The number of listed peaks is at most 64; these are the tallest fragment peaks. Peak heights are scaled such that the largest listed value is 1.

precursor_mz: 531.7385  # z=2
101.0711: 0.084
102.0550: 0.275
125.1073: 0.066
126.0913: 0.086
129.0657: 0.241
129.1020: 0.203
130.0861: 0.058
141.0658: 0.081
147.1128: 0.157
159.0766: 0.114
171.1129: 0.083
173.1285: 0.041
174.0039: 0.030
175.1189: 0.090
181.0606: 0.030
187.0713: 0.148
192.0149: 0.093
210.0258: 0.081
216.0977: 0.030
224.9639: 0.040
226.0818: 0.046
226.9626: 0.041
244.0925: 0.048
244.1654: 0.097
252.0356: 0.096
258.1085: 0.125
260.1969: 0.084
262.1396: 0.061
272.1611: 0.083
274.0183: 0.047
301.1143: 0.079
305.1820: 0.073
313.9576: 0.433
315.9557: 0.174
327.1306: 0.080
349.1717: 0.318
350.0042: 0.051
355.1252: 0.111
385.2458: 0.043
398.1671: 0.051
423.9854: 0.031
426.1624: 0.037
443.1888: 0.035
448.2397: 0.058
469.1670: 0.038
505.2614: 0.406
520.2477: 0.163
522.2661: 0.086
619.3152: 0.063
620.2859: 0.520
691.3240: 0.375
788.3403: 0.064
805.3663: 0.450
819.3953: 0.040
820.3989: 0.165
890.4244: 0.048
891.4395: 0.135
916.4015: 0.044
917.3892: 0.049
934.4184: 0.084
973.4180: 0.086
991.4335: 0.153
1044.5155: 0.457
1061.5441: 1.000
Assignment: AGENADGVSDK
Match probability: 0.99
Elemental formula: C41H67N13O20 | Matched intensity: 51% | Bond coverage: 10 of 10 | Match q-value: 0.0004 | Order not shown by the fragments: none
Explained peaks:
101.0711: 0.084 = a2
102.0550: 0.275 = Imm-E
125.1073: 0.066 = unassigned
126.0913: 0.086 = unassigned
129.0657: 0.241 = b2
129.1020: 0.203 = y1-H2O
130.0861: 0.058 = y1-NH3
141.0658: 0.081 = unassigned
147.1128: 0.157 = y1
159.0766: 0.114 = internal GE-CO
171.1129: 0.083 = unassigned
173.1285: 0.041 = unassigned
174.0039: 0.030 = unassigned
175.1189: 0.090 = unassigned
181.0606: 0.030 = unassigned
187.0713: 0.148 = internal GE
192.0149: 0.093 = unassigned
210.0258: 0.081 = unassigned
216.0977: 0.030 = internal EN-CO
224.9639: 0.040 = unassigned
226.0818: 0.046 = internal EN-H2O
226.9626: 0.041 = unassigned
244.0925: 0.048 = internal EN
244.1654: 0.097 = unassigned
252.0356: 0.096 = unassigned
258.1085: 0.125 = b3
260.1969: 0.084 = unassigned
262.1396: 0.061 = y2
272.1611: 0.083 = unassigned
274.0183: 0.047 = unassigned
301.1143: 0.079 = internal GEN
305.1820: 0.073 = unassigned
313.9576: 0.433 = unassigned
315.9557: 0.174 = unassigned
327.1306: 0.080 = unassigned
349.1717: 0.318 = y3
350.0042: 0.051 = unassigned
355.1252: 0.111 = b4-NH3
385.2458: 0.043 = unassigned
398.1671: 0.051 = unassigned
423.9854: 0.031 = unassigned
426.1624: 0.037 = b5-NH3
443.1888: 0.035 = b5
448.2397: 0.058 = y4
469.1670: 0.038 = unassigned
505.2614: 0.406 = y5
520.2477: 0.163 = unassigned
522.2661: 0.086 = unassigned
619.3152: 0.063 = unassigned
620.2859: 0.520 = y6
691.3240: 0.375 = y7
788.3403: 0.064 = y8-NH3
805.3663: 0.450 = y8
819.3953: 0.040 = unassigned
820.3989: 0.165 = unassigned
890.4244: 0.048 = unassigned
891.4395: 0.135 = unassigned
916.4015: 0.044 = y9-H2O
917.3892: 0.049 = y9-NH3
934.4184: 0.084 = y9
973.4180: 0.086 = y10-H2O
991.4335: 0.153 = y10
1044.5155: 0.457 = unassigned
1061.5441: 1.000 = unassigned

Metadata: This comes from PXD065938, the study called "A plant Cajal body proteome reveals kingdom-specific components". The sample was sourced from Nicotiana benthamiana. Experimental condition: material: leaf nuclear fractions and isolated Cajal bodies; extract: fluorescence-activated sorted nuclei and particles, crosslink reversed; method: label-free, Orbitrap Exploris 480, top20 HCD; pooled peak list. The proteins had been digested by trypsin. The software merged each recognised isotope cluster into one peak at charge 1.